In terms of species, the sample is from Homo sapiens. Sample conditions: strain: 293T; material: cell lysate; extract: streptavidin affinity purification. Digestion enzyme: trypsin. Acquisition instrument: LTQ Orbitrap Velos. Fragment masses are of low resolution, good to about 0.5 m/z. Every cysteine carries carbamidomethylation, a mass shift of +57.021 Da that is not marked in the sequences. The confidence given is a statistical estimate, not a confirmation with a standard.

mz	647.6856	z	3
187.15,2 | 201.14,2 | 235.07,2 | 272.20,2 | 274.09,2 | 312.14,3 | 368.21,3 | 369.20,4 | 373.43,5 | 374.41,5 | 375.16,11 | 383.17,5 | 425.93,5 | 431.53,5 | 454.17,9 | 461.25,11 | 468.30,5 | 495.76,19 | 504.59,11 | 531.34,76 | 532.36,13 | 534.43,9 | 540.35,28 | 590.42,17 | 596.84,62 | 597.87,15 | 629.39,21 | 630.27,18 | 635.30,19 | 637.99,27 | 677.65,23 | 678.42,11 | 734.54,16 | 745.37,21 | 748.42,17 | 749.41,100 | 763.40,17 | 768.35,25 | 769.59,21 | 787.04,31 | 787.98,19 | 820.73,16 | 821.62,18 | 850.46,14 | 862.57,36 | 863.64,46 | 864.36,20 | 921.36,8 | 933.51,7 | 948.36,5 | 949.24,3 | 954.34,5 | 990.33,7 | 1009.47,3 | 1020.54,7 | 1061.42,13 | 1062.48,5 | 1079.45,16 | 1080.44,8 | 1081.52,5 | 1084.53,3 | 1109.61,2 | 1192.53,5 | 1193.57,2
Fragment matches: y3+ 369.20; y4+ 468.30; y7+ 749.41; y7++ 375.16; y8+ 862.57; y9+ 933.51; y10+ 1020.54; b2+ 235.07; b8+ 850.46; b9+ 921.36; b9++ 461.25; b10++ 504.59; b11+ 1079.45; b11++ 540.35; b12+ 1192.53; b12++ 596.84; b16++ 787.04; y6-NH3+ 635.30; y13-H2O++ 629.39; b10-H2O++ 495.76; b11-H2O+ 1061.42; b11-H2O++ 531.34; b11-H2O+ isotope 1062.48; b11+ isotope 1080.44; b12+ isotope 1193.57
Proposed peptides: {"YAICSALAASALPALVMSK[Label:2H(4)]": "99%"}
Modified residues: a SILAC label on K19 | Formula: C86H141[2H]4N21O25S2 | Calculated mass: 1940.0413 Da | Precursor mass error: -3.3 ppm | Cleavages seen: 8 of 18 | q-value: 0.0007 | Protein's organism: Homo sapiens | Precursor neutral mass: 1940.035 Da